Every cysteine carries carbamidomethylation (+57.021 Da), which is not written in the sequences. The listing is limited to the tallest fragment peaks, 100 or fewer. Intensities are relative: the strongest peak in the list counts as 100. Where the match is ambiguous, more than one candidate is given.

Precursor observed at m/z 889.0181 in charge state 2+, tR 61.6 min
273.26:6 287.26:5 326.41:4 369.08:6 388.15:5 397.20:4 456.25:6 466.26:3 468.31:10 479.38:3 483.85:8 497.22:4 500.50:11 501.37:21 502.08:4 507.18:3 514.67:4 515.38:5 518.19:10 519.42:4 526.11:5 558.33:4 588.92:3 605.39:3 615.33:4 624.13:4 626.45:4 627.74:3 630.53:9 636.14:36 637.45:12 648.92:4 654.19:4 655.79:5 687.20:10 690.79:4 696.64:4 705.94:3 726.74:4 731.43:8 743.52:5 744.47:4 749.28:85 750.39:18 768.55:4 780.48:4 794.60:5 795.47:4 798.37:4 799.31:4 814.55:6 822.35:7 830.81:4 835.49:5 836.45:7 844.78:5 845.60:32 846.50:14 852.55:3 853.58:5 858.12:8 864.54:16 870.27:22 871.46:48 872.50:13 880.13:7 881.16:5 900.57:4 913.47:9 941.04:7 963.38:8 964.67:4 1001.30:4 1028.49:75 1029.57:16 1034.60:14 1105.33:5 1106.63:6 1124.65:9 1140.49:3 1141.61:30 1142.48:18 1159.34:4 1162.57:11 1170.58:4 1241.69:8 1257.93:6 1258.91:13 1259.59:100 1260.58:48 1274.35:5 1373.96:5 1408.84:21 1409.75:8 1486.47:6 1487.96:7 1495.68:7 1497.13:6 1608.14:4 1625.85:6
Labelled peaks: y13 = 1259.59; y7 = 749.28; b11 = 1028.49; y13 isotope = 1260.58; y6 = 636.14; b12 = 1141.61; b15 = 1408.84; b5-NH3 = 501.37; y7 isotope = 750.39; b12 isotope = 1142.48; y8 = 864.54; b11 isotope = 1029.57; y10 = 1034.60; y12 = 1162.57; b5-H2O = 500.50; y14++ = 687.20; b5 = 518.19; y4 = 468.31; y13++ = 630.53; b10 = 913.47; b12-NH3 = 1124.65; y9 = 963.38; y13-H2O = 1241.69; y7-H2O = 731.43; b15 isotope = 1409.75; b16 = 1495.68; y17-NH3 = 1625.85; b3-H2O = 273.26; b9 = 814.55; y3 = 369.08; b8 = 743.52; b4-NH3 = 388.15; b7-H2O = 654.19; b6 = 615.33
Likeliest peptide: K(+6)GVNLPGAAVDLPAVSEK(+6)
Match confidence: 99%
Modified residues: a heavy SILAC label on K1 and a heavy SILAC label on K18
Theoretical neutral mass: 1776.0184 Da
Precursor error: +1.8 ppm
Backbone bonds with an ion: 11 of 17
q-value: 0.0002
Protein: Pyruvate kinase PKM (Pkm, P52480)
Protein positions: 207-224
Precursor neutral mass: 1776.022 Da
Stretches of unproven order: K1-N4, G7-A8, P13-A14, E17-K18

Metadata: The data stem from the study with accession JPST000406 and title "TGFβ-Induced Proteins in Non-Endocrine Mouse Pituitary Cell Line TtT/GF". Species sampled: Mus musculus. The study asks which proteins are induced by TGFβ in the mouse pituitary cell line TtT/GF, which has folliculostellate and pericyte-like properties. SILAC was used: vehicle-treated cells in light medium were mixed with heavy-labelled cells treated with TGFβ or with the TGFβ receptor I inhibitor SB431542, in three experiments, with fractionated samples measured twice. Experimental condition: strain: TtT/GF; material: cultured cells; silac mix: vehicle (light) and TGFβ (heavy); fraction: fraction 9. The proteins underwent trypsin digestion. Instrument for these spectra: LTQ Orbitrap. Fragment m/z values are accurate only to about 0.5.